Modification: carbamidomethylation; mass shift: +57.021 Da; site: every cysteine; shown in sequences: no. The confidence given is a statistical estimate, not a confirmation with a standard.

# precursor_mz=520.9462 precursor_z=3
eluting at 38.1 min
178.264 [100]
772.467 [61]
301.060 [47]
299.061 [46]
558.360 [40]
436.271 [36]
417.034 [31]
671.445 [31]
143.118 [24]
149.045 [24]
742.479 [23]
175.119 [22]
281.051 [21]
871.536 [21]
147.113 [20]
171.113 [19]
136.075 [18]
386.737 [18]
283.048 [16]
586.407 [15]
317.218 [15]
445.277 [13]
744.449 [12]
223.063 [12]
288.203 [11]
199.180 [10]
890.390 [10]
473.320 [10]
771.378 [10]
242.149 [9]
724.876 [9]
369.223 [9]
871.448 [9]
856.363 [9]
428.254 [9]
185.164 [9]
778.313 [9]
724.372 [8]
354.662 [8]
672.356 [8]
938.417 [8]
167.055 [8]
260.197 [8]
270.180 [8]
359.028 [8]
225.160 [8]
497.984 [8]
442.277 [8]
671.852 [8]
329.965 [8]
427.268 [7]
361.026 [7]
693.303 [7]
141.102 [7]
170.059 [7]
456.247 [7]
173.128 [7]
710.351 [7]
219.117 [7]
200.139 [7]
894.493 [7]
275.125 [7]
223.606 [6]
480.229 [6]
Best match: LKCECQALLQVAK, firm, 99%
Modified residues: only the fixed ones
Error: +0.3 ppm
Matched intensity: 20%
Protein match: Phosphodiesterase (PDE2A, A0A2I3MVC2)
Residues: 390-402
Measured neutral mass: 1559.817 Da
Peak identities: 147.11 y(1); 317.22 y(3); 445.28 y(4); 558.36 y(5); 671.45 y(6); 742.48 y(7); 724.37 y(12)++; 890.39 b(7); 200.14 y(2)-H2O; 427.27 y(4)-H2O; 428.25 y(4)-NH3; 225.16 b(2)-NH3; 724.88 y(12)++ M+1

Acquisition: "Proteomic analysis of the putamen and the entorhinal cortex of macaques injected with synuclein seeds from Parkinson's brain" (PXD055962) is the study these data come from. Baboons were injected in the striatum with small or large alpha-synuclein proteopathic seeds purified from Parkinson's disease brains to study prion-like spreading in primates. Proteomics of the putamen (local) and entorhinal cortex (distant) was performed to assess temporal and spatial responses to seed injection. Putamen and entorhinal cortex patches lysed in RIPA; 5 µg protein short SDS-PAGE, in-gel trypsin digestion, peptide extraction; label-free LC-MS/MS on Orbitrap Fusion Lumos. Experimental condition: organism: Papio (baboon). Cleavage enzyme: trypsin. Setup: Orbitrap Fusion Lumos, HCD.